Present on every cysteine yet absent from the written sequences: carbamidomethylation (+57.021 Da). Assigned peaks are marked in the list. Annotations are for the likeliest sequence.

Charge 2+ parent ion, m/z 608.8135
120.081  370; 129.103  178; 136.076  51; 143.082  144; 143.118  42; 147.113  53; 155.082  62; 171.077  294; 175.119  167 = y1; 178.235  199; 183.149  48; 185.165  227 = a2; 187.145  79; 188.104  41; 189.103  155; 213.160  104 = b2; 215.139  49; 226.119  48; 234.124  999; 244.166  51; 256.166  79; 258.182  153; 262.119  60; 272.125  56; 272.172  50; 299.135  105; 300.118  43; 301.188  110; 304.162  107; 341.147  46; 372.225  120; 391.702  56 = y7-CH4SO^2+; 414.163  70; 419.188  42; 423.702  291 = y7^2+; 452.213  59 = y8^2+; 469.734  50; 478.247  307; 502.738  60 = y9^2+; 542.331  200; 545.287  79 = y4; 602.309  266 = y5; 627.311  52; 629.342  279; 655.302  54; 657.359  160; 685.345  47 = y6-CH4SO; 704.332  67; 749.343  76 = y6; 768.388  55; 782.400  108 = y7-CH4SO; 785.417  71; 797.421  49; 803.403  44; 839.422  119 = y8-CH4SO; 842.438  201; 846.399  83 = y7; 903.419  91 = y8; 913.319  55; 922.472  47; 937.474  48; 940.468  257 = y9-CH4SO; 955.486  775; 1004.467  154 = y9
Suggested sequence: LVTGPM[Oxidation]GPCLR
Confidence in the match: very high
Share of listed intensity explained: 26% | Bond coverage: 7 of 10 | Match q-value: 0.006 | Protein match: Inter-alpha-trypsin inhibitor heavy chain H6 (ITIH6, Q6UXX5) | Neutral mass: 1215.612 Da

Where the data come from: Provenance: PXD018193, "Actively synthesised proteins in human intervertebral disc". organism=Homo sapiens. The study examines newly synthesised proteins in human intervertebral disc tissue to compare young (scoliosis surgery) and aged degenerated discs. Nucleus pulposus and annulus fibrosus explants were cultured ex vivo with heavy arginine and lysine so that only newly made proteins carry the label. Conditions of this sample: material: nucleus pulposus; treatment: ex vivo explant culture with heavy arginine and lysine in hypoxia (1% oxygen); time: 7 days; medium: arginine- and lysine-free alpha-MEM with 10% dialysed FBS, Arg6 and Lys4. The digest was prepared with trypsin. The instrument in this experiment was Orbitrap Fusion Lumos; ions were fragmented by HCD.